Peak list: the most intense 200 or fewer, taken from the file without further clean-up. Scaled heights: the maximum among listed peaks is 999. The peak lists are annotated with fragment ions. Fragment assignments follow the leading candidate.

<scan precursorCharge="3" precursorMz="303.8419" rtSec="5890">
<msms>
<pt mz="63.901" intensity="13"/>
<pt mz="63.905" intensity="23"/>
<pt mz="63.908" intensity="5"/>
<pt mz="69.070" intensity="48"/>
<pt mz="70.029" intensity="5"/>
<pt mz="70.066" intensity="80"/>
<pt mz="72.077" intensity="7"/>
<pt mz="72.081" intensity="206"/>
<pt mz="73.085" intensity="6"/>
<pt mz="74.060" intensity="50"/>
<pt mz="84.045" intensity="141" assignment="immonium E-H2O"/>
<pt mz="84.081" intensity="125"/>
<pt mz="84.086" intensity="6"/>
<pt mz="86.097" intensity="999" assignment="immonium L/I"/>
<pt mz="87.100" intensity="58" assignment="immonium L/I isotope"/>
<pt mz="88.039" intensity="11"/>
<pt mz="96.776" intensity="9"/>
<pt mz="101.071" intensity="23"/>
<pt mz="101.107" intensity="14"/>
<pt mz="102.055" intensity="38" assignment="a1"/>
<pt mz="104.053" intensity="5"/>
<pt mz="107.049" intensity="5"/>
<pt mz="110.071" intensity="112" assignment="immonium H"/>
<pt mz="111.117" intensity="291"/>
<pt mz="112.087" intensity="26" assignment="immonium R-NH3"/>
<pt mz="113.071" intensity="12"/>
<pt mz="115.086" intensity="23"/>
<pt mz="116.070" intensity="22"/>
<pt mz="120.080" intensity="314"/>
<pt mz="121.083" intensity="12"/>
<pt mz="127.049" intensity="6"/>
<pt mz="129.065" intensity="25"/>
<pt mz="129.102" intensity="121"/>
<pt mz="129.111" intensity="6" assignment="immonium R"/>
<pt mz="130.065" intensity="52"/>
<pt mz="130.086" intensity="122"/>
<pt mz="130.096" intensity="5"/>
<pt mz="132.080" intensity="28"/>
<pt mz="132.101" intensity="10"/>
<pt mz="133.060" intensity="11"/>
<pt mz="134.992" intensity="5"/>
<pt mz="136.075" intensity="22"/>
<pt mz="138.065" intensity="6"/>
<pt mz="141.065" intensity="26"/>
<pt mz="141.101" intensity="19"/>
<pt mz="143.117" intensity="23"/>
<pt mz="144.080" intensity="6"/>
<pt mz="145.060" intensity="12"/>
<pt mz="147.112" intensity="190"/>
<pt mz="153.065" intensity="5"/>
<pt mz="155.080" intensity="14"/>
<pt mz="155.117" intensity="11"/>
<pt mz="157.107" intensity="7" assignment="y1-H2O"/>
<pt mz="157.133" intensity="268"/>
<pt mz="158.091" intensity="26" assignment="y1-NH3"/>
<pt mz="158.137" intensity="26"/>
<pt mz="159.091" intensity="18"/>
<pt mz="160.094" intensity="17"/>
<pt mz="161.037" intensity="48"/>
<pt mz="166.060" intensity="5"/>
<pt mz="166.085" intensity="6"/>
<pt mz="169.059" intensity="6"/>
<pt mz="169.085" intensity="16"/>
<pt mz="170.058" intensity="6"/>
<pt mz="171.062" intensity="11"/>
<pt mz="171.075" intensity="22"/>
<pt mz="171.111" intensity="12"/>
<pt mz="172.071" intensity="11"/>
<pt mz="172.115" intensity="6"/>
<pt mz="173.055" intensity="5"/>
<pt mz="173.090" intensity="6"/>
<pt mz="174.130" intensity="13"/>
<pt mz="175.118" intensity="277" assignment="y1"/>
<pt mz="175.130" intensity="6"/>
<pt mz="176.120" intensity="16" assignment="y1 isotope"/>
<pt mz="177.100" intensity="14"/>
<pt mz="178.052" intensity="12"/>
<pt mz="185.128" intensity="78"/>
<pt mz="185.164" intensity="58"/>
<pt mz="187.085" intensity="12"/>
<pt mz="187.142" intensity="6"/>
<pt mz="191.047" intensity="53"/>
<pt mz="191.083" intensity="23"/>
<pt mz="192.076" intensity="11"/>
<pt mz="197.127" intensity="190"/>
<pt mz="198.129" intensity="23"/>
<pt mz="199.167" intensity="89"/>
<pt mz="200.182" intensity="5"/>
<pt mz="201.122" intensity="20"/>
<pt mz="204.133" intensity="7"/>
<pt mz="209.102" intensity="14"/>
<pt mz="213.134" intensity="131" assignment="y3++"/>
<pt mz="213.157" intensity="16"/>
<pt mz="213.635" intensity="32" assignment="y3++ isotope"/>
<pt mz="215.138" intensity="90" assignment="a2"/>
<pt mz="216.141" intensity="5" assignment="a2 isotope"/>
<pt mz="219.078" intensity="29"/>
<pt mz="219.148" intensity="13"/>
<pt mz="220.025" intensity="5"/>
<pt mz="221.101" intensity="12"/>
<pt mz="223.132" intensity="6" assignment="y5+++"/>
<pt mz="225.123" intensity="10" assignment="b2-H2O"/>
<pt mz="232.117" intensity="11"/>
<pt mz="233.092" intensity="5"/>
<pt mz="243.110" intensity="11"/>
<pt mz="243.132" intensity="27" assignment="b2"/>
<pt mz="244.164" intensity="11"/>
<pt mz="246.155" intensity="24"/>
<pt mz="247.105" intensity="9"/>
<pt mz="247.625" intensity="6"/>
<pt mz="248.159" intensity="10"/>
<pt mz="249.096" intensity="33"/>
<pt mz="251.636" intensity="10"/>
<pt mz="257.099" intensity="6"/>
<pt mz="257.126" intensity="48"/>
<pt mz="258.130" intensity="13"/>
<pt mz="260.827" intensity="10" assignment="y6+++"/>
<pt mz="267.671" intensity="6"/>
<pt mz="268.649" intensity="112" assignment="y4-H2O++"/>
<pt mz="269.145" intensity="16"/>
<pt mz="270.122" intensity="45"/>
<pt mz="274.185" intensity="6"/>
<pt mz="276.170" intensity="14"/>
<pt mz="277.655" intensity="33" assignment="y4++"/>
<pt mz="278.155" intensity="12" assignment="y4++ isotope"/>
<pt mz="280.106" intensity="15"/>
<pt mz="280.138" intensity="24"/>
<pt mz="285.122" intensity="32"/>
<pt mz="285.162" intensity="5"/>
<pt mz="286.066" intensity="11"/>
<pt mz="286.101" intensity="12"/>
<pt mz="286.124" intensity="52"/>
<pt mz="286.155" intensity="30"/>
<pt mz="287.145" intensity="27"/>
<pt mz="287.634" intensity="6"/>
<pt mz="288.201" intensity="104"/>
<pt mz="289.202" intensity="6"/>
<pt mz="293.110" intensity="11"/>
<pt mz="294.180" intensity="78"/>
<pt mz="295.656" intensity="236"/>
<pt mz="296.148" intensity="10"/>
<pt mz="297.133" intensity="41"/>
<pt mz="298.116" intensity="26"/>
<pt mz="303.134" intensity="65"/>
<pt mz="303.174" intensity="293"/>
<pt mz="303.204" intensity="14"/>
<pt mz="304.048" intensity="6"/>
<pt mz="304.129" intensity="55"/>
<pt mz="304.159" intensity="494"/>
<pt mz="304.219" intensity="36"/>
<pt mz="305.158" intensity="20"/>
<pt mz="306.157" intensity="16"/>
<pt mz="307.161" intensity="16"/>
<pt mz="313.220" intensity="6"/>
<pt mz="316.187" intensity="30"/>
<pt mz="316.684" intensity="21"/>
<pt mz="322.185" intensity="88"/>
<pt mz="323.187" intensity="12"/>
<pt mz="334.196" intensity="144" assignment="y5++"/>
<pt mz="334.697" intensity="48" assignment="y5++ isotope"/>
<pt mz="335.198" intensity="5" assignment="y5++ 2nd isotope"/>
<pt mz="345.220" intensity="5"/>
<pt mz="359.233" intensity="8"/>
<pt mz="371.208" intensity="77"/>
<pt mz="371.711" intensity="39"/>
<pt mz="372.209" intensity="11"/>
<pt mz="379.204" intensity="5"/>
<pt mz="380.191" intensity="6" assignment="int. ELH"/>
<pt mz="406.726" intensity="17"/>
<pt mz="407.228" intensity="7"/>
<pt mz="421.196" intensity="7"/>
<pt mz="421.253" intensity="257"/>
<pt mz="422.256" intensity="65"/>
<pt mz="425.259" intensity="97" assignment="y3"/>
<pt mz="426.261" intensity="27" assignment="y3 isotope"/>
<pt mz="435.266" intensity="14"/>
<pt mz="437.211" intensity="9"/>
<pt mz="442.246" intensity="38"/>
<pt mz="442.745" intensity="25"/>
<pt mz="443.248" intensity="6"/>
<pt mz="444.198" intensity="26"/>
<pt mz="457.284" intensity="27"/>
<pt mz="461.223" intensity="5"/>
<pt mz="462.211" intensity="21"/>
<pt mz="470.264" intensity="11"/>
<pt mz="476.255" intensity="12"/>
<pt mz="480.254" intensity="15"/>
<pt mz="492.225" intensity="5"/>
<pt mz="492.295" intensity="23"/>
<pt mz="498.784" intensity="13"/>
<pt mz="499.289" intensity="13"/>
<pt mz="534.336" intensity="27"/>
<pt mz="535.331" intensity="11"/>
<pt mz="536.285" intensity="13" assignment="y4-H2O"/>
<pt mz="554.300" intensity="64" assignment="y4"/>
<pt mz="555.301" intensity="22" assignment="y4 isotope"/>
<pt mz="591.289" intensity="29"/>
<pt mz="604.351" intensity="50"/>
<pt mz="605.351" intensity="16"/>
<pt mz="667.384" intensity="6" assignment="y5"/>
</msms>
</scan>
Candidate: ELLELHR
Estimated confidence: 75%
Other candidates: another sequence or form (confidence 25%)
Observed mass: 908.504 Da

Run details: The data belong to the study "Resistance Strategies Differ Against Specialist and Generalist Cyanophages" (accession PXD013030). Sample details: organism: Synechococcus; treatment: cyanophage infection. Enzymatic digestion was performed using trypsin. Note that the data were acquired on Q Exactive with HCD fragmentation.